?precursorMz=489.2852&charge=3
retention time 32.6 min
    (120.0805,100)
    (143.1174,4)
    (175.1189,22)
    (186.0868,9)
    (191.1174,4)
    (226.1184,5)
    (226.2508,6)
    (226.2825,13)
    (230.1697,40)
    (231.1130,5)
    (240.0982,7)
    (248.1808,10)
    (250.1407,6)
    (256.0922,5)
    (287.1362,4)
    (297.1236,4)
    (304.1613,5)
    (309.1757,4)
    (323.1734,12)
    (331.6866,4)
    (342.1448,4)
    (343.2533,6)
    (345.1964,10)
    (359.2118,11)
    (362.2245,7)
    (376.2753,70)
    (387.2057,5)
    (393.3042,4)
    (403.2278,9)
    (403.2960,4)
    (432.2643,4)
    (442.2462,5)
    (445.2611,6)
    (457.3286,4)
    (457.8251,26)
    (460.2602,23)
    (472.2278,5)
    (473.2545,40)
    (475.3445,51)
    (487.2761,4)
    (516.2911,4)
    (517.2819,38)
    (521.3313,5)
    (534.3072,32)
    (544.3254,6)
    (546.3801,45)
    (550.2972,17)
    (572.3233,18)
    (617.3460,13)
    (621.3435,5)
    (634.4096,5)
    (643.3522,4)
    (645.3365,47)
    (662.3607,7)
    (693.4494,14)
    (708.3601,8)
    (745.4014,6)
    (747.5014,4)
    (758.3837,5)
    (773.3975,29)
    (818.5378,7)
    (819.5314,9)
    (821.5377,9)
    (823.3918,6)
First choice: (+229.16)-ETGQQFAVK(+229.16)
Probability: 99%
Lower-ranked matches: none in contention
Modifications: a TMT 6/10/11-plex tag on the N-terminus and a TMT 6/10/11-plex tag on K9
Calculated monoisotopic mass: 1464.8342 Da
From protein: Peripheral plasma membrane protein CASK (CASK, O14936)
Stretches of unproven order: none
Ion assignments:
120.0805 → imm F
376.2753 → y(1)
475.3445 → y(2)
645.3365 → b(4)
546.3801 → y(3)
230.1697 → cleaved tag
517.2819 → b(3)
773.3975 → b(5)
460.2602 → b(2)
693.4494 → y(4)
617.3460 → a(4)
359.2118 → b(1)
186.0868 → internal-GQ
745.4014 → a(5)
442.2462 → b(2)-18
287.1362 → internal-TGQ
432.2643 → a(2)

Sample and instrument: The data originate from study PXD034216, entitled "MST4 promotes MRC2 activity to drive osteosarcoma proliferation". The analysed material came from Homo sapiens. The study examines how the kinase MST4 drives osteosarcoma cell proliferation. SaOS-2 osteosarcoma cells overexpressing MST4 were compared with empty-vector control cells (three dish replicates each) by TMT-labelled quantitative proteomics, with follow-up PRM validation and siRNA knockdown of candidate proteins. Sample conditions: strain: SaOS-2; material: osteosarcoma cells; tmt mix: MST4 overexpression and empty vector control, three replicates each. Proteins were subjected to digestion with trypsin. Spectra from Orbitrap Fusion, fragmentation method HCD.